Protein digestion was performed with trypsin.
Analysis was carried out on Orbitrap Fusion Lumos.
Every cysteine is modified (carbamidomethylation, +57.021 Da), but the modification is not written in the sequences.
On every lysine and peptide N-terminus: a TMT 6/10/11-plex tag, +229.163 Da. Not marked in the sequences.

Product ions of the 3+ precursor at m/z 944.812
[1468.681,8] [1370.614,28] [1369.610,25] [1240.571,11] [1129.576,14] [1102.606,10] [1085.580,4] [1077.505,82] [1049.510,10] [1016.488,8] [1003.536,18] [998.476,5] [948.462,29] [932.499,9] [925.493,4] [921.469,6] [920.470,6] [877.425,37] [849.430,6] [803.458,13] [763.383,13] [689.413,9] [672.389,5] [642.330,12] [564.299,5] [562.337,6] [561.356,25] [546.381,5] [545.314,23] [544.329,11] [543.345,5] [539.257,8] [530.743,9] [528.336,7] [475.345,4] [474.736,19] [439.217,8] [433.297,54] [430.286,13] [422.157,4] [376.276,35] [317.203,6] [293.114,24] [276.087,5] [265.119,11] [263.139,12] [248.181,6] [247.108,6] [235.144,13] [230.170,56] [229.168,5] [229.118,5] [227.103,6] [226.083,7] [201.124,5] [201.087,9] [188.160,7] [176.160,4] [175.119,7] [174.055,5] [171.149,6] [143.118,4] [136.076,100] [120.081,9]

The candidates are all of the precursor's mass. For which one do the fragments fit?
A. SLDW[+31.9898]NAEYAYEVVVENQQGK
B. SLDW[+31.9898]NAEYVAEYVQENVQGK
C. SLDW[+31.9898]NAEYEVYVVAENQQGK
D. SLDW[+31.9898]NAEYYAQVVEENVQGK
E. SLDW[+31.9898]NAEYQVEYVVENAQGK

The answer is C. Per candidate, the matched b and y ions number 14 for A, 11 for B, 18 for C, 11 for D and 11 for E.

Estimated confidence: 0.90
Peak identities: imm(Y) at 136.08, b7 at 1077.51, whole tag at 230.17, y2 at 433.30, b5 at 877.43, y1 at 376.28, b6 at 948.46, b9 iso1 at 1370.61, b9 at 1369.61, y3 at 561.36, int EY at 293.11, b3 at 545.31, y7 at 1003.54, y5 at 803.46, b2 at 430.29, b4 at 763.38, int VY-CO at 235.14, int VY at 263.14, y3-NH3 at 544.33, b8 at 1240.57, int EY-CO at 265.12, y8 at 1102.61, a7 at 1049.51, int AE at 201.09, y4 at 689.41, y6 at 932.50, b10 at 1468.68, b1 at 317.20, a6 iso1 at 921.47, a5 at 849.43, a6 at 920.47, y3-H2O at 543.35, y4-NH3 at 672.39, int LD-CO at 201.12, int LD at 229.12, int EYE at 422.16, y8-NH3 at 1085.58